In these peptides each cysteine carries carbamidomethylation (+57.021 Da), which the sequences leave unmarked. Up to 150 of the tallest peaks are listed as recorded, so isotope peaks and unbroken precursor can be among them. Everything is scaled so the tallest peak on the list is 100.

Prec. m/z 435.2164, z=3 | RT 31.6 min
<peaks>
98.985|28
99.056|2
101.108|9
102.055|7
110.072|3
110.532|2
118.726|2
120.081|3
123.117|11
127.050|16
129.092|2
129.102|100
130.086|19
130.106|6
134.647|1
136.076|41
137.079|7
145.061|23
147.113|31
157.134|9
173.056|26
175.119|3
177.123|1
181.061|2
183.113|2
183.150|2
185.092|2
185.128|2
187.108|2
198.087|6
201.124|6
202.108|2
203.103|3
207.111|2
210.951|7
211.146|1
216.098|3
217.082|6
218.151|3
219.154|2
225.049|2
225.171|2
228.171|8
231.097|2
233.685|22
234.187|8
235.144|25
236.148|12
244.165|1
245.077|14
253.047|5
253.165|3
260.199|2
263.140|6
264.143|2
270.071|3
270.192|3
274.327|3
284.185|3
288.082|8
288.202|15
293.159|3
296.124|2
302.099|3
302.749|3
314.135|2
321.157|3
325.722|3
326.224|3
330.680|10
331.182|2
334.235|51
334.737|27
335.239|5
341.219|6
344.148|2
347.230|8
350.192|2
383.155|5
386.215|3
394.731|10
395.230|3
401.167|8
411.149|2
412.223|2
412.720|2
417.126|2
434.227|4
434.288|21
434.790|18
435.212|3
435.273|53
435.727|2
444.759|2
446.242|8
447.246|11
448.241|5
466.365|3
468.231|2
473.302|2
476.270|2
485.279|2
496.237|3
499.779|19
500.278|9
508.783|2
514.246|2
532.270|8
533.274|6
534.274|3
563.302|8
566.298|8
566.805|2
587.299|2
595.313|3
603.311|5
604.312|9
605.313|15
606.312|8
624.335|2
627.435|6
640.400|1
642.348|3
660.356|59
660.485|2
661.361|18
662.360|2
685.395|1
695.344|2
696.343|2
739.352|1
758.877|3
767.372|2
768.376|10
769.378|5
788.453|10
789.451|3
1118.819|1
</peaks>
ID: DGDEVKPSESIK [secure]
Mods: none
Theoretical neutral mass: 1302.6303 Da
Precursor mass error: -2.3 ppm
Cleavages seen: 10 of 11
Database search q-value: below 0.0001
Taxon: Drosophila melanogaster
Neutral mass: 1302.627 Da
Residues whose order the peaks leave open: D1-G2
Annotated peaks:
- y1+, 147.113
- y2+, 260.199
- y3+, 347.230
- y4+, 476.270
- y5+, 563.302
- y6+, 660.356
- y6++, 330.680
- y7+, 788.453
- y7++, 394.731
- y9++, 508.783
- y10++, 566.298
- b2+, 173.056
- b3+, 288.082
- b4+, 417.126
- y1-H2O+, 129.102
- y1-NH3+, 130.086
- y6-H2O+, 642.348
- y7-NH3++, 386.215
- y9-H2O++, 499.779
- b3-H2O+, 270.071
- b6-NH3++, 314.135
- a2+, 145.061
- internal GDE, 302.099
- internal DEV, 344.148
- internal GDEV, 401.167
- imm K, 101.108
- imm E, 102.055
- y1-H2O+ isotope, 130.106
- y6++ isotope, 331.182
- y7++ isotope, 395.230
- y9-H2O++ isotope, 500.278
- y10++ isotope, 566.805
- y6+ isotope, 661.361
- y6+ 2nd isotope, 662.360
- y7+ isotope, 789.451
Further peaks fit a co-eluting peptide: VYASPMAK (2+, m/z 433.73): y2+ 218.151, b2+ 263.140, y4+ 446.242, y5+ 533.274, y6+ 604.312, y7+ 767.372

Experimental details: This one is from Drosophila melanogaster. Conditions of this sample: material: flight muscle. Protein cleavage by trypsin. Spectra were acquired by HCD fragmentation; the instrument was Q Exactive HF.